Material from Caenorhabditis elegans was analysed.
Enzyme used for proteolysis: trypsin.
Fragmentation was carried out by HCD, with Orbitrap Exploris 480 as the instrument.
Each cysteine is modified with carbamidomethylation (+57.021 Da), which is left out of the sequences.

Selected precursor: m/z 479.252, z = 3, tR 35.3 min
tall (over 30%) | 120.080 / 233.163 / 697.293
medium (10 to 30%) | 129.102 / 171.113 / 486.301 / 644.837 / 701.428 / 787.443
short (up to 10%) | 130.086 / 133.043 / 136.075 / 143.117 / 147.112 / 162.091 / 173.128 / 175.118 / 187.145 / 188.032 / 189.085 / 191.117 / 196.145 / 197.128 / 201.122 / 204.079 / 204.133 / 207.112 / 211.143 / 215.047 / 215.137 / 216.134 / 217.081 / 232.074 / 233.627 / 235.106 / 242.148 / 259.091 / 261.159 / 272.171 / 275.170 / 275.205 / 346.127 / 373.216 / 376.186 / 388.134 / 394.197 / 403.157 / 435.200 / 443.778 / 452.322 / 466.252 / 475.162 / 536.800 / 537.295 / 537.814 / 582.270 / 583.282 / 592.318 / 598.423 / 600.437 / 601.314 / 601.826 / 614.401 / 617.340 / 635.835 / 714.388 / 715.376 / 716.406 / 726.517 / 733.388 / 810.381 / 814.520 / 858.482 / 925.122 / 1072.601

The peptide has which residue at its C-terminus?
R (arginine).

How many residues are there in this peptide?
Its length is 12 residues.

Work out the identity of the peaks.
175.118 [y1 +R], 272.171 [y2 +P], 373.216 [y3 +T], 486.301 [y4 +L], 614.401 [y5 +K], 701.428 [y6 +S], 814.520 [y7 +I], 1072.601 [y9 +EE], 536.800 [y9^2], 601.314 [y10^2 +E], 644.837 [y11^2 +S], 235.106 [b2 +FS], 592.318 [y10-H2O^2], 635.835 [y11-H2O^2], 207.112 [a2], 388.134 [internal EEE], 475.162 [internal SEEE], 120.080 [imm F]

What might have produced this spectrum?
FSEEEISKLTPR
ID confidence: 99%

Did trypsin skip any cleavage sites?
The sequence shows 1: after K8.

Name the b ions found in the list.
b2.

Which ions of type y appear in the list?
y1, y2, y3, y4, y5, y6, y7, y9, y10 and y11.

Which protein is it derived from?
Malate dehydrogenase, mitochondrial (mdh-2, O02640), residues 222 to 233.